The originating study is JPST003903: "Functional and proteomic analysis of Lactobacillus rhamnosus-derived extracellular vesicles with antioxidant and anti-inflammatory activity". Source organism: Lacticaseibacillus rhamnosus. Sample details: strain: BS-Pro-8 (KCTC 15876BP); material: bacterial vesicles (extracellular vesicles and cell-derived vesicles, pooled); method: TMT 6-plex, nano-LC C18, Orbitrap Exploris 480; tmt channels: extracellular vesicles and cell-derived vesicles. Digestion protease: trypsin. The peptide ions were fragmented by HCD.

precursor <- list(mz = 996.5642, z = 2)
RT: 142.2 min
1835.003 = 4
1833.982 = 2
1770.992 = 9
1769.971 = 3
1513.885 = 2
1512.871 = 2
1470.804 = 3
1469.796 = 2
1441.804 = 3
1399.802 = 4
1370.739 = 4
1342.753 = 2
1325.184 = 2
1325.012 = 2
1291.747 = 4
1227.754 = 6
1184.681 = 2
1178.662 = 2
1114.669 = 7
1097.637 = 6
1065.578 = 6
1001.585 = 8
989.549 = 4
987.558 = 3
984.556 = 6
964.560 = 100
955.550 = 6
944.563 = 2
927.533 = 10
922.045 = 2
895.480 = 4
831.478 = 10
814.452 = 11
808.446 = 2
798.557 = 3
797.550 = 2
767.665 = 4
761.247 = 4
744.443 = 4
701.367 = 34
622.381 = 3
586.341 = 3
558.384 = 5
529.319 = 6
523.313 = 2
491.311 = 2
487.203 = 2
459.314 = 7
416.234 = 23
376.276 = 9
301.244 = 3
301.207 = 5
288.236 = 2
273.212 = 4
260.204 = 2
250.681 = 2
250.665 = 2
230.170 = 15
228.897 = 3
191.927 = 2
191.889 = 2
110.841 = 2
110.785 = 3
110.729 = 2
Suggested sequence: [+229.1629]-ADLGDILGISGEVM[+15.9949]K[+229.1629]
ID confidence: 99%
Elemental formula: C81[13C]8H152N18[15N]2O28S
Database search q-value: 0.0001
Observed mass: 1991.114 Da
Fragment matches:
| m/z | ion |
|---|---|
| 230.170 | tag ion |
| 273.212 | a1+ |
| 301.207 | b1+ |
| 376.276 | y1+ |
| 416.234 | b2+ |
| 459.314 | y2-CH4SO+ |
| 523.313 | y2+ |
| 529.319 | b3+ |
| 558.384 | y3-CH4SO+ |
| 586.341 | b4+ |
| 622.381 | y3+ |
| 701.367 | b5+ |
| 744.443 | y5-CH4SO+ |
| 808.446 | y5+ |
| 814.452 | b6+ |
| 831.478 | y6-CH4SO+ |
| 895.480 | y6+ |
| 927.533 | b7+ |
| 944.563 | y7-CH4SO+ |
| 964.560 | precursor-CH4SO++ |
| 984.556 | b8+ |
| 987.558 | precursor-H2O++ |
| 1001.585 | y8-CH4SO+ |
| 1065.578 | y8+ |
| 1097.637 | b9+ |
| 1114.669 | y9-CH4SO+ |
| 1178.662 | y9+ |
| 1184.681 | b10+ |
| 1227.754 | y10-CH4SO+ |
| 1291.747 | y10+ |
| 1370.739 | b12+ |
| 1399.802 | y12-CH4SO+ |
| 1441.804 | a13+ |
| 1469.796 | b13+ |
| 1470.804 | b13+ iso1 |